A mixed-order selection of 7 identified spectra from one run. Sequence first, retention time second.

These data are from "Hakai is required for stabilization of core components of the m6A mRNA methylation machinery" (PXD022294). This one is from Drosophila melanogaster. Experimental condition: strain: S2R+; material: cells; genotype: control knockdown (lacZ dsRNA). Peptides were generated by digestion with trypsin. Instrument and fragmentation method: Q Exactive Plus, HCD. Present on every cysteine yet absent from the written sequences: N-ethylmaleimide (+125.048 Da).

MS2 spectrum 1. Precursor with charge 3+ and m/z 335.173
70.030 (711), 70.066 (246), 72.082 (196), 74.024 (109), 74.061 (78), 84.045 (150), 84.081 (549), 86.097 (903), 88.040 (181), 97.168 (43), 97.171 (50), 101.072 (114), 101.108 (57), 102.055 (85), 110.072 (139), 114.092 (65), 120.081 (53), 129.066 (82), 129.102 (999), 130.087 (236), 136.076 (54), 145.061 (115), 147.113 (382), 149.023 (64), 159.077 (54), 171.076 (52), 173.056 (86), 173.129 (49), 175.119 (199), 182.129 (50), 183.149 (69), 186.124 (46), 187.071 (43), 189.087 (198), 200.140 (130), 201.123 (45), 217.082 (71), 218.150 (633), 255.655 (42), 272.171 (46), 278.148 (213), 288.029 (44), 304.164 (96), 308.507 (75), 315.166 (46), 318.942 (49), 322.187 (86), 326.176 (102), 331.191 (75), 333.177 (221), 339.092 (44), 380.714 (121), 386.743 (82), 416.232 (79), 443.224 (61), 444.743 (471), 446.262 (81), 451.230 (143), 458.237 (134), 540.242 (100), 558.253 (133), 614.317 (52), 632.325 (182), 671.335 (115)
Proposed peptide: N[Deamidated]GAKGELDAK (near certain)
Fragment matches: 129.102 [y1-H2O], 86.097 [imm L/I], 218.150 [y2], 84.081 [imm K-NH3], 444.743 [y9++], 147.113 [y1], 130.087 [y1-NH3], 333.177 [y3], 632.325 [y6], 88.040 [a1], 84.045 [imm E-H2O], 558.253 [b6], 200.140 [y2-H2O], 380.714 [y7++], 671.335 [b7], 145.061 [a2], 101.072 [int GA-CO], 540.242 [b6-H2O], 173.056 [b2], 102.055 [imm E], 129.066 [int GA], 446.262 [y4], 416.232 [y8++], 74.061 [y1++], 101.108 [imm K], 159.077 [int GE-CO], 614.317 [y6-H2O], 186.124 [int KG], 315.166 [y3-H2O], 201.123 [y2-NH3], 187.071 [int GE]
Retention time: 21.3 min

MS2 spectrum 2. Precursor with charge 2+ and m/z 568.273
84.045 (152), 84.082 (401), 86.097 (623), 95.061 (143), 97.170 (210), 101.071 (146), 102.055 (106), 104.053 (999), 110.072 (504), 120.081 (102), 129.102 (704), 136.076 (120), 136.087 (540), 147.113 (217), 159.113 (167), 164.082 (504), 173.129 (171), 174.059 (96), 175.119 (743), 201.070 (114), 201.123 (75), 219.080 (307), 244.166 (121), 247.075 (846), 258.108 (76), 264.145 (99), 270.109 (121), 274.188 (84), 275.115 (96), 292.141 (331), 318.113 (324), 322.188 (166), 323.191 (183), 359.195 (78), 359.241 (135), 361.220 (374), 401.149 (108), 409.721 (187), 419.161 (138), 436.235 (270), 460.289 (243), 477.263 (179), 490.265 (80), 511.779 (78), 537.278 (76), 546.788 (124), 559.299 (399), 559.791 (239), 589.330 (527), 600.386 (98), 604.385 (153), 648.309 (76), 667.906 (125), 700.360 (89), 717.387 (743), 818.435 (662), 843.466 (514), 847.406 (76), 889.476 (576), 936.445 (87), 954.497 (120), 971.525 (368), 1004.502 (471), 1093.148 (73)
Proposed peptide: MDATQQ[Deamidated]VSVR (near certain)
Fragment matches: 104.053 [imm M], 247.075 [b2], 175.119 [y1], 717.387 [y6], 818.435 [y7], 889.476 [y8], 589.330 [y5], 1004.502 [y9], 361.220 [y3], 318.113 [b3], 219.080 [a2], 436.235 [y8-H2O++], 460.289 [y4], 409.721 [y7++], 84.045 [imm Q-NH3], 101.071 [imm Q], 419.161 [b4], 401.149 [b4-H2O], 700.360 [y6-NH3], 274.188 [y2], 359.195 [y6++], 258.108 [int QQ[Deamidated]]
Retention time: 66.5 min

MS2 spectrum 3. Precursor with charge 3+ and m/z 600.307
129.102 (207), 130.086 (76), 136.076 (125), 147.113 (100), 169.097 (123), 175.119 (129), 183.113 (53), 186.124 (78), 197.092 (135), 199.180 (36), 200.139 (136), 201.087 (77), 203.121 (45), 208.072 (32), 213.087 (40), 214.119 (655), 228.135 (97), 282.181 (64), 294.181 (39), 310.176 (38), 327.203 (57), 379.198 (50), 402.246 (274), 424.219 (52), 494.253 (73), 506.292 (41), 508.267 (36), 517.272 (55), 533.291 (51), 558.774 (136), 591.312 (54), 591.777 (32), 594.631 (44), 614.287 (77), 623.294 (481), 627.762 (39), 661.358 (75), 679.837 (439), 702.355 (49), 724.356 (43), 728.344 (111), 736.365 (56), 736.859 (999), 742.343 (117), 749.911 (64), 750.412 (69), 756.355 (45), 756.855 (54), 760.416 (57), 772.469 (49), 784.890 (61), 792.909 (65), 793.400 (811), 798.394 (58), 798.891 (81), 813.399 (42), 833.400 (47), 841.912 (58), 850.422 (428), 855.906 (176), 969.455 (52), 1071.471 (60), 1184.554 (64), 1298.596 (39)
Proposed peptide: VNINIEEREGQN[Deamidated]NIR (very likely)
Fragment matches: 736.859 [y12++], 793.400 [y13++], 214.119 [b2], 623.294 [y10++], 679.837 [y11++], 850.422 [y14++], 402.246 [y3], 558.774 [y9++], 200.139 [int NI-CO], 197.092 [b2-NH3], 175.119 [y1], 728.344 [y12-NH3++], 228.135 [int NI], 186.124 [a2], 614.287 [y10-H2O++], 494.253 [y8++], 784.890 [y13-NH3++], 841.912 [y14-NH3++], 327.203 [b3], 517.272 [y4], 756.855 [b13++ iso1], 424.219 [b4-NH3], 702.355 [y6], 756.355 [b13++], 594.631 [parent-NH3+++], 310.176 [b3-NH3]
Retention time: 89.7 min

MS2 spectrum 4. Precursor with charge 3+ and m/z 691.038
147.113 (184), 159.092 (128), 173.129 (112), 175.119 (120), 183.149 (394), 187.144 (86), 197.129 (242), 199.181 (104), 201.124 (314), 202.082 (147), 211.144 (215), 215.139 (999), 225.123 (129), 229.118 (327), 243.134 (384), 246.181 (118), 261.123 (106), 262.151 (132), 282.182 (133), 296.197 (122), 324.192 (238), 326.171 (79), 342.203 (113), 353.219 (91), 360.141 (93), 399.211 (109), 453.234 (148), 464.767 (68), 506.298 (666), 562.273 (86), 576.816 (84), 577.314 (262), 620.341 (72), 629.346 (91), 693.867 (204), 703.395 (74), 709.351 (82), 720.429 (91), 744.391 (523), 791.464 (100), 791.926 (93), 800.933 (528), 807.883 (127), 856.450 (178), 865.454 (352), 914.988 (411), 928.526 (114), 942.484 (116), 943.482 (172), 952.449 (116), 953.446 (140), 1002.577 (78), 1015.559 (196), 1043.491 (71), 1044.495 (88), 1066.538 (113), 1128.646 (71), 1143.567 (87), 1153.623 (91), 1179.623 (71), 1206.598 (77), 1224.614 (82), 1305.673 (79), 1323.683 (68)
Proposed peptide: EIVELTEQ[Deamidated]ISHATIPYVK (near certain)
Fragment matches: 215.139 [a2], 506.298 [y4], 800.933 [y14++], 744.391 [y13++], 914.988 [y16++], 183.149 [int IP-CO], 243.134 [b2], 865.454 [y15++], 229.118 [int VE], 201.124 [int IS], 324.192 [b3-H2O], 211.144 [int IP], 693.867 [y12++], 1015.559 [y9], 147.113 [y1], 856.450 [y15-H2O++], 453.234 [b4-H2O], 225.123 [b2-H2O], 246.181 [y2], 928.526 [y8], 342.203 [b3], 173.129 [int IS-CO], 261.123 [int PY], 791.464 [y7], 360.141 [int TEQ[Deamidated]], 791.926 [y14-H2O++], 720.429 [y6], 629.346 [y11++], 620.341 [y11-H2O++], 1128.646 [y10], 464.767 [y8++]
Retention time: 197.4 min

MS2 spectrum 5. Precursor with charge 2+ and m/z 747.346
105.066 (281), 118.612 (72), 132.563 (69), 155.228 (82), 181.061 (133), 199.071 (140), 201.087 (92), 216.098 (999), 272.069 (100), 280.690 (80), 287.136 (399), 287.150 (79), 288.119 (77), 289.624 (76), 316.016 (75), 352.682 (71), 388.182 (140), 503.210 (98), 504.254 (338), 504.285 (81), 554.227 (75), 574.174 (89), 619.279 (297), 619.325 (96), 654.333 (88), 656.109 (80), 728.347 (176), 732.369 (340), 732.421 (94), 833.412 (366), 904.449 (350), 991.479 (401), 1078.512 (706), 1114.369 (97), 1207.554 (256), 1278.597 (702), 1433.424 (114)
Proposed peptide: SQAESSATIN[Deamidated]GNTGR (near certain)
Fragment matches: 216.098 [b2], 1078.512 [y11], 1278.597 [y13], 991.479 [y10], 287.136 [b3], 833.412 [y8], 904.449 [y9], 732.369 [y7], 504.254 [y5], 619.279 [y6], 1207.554 [y12], 199.071 [b2-NH3], 503.210 [b5], 201.087 [int AE], 288.119 [int AES]
Retention time: 38.0 min

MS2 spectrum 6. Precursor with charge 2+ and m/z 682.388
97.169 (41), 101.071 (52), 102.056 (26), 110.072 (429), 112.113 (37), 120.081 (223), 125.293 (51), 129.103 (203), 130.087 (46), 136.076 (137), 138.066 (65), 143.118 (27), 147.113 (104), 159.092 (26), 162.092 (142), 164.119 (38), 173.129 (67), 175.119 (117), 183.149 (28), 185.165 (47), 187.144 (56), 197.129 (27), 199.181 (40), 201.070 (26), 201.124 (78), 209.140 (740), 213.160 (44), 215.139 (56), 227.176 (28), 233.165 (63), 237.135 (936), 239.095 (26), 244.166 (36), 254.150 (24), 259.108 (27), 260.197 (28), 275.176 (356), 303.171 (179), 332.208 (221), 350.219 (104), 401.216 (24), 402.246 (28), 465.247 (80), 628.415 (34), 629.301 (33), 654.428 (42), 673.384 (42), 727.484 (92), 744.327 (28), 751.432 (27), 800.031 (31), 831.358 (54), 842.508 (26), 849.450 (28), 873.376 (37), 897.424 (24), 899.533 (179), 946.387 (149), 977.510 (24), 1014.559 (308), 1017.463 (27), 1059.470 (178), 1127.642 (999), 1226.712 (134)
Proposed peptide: HVLN[Deamidated]GDVLLLNR (near certain)
Fragment matches: 1127.642 [y10], 237.135 [b2], 209.140 [a2], 110.072 [imm H], 1014.559 [y9], 332.208 [b3-H2O], 899.533 [y8], 1226.712 [y11], 175.119 [y1], 350.219 [b3], 727.484 [y6], 465.247 [b4], 185.165 [int VL-CO], 213.160 [int VL], 673.384 [parent-H2O++], 199.181 [int LL-CO], 628.415 [y5], 849.450 [b8], 227.176 [int LL], 402.246 [y3], 842.508 [y7]
Retention time: 133.7 min

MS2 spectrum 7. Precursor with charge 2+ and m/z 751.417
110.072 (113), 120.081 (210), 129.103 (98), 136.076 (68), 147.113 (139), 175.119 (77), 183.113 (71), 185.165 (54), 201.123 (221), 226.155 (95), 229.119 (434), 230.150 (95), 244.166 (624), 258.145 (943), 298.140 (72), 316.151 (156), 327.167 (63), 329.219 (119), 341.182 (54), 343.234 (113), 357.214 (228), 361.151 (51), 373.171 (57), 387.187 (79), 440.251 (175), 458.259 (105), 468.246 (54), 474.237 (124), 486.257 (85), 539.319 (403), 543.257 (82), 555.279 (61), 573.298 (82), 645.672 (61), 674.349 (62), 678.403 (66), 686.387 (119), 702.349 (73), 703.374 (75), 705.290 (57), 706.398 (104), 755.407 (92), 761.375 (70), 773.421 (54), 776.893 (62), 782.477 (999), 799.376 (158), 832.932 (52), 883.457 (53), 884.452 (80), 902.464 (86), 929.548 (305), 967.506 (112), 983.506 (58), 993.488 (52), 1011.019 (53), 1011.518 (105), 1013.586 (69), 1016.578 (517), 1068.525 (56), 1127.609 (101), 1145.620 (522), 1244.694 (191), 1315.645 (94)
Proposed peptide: SGIVESFPTGALVPK (near certain)
Fragment matches: 782.477 [y8], 258.145 [b3], 244.166 [y2], 1145.620 [y11], 1016.578 [y10], 229.119 [int VE], 539.319 [int PTGALV], 929.548 [y9], 357.214 [b4], 201.123 [int VE-CO], 120.081 [imm F], 1244.694 [y12], 440.251 [int PTGAL], 316.151 [int VES], 147.113 [y1], 329.219 [a4], 343.234 [y3], 458.259 [a5], 1127.609 [y11-H2O], 129.103 [y1-H2O], 230.150 [a3], 226.155 [y2-H2O], 486.257 [b5], 702.349 [b7-H2O], 298.140 [int VES-H2O], 327.167 [int PTGA], 555.279 [b6-H2O], 468.246 [b5-H2O]
Retention time: 166.1 min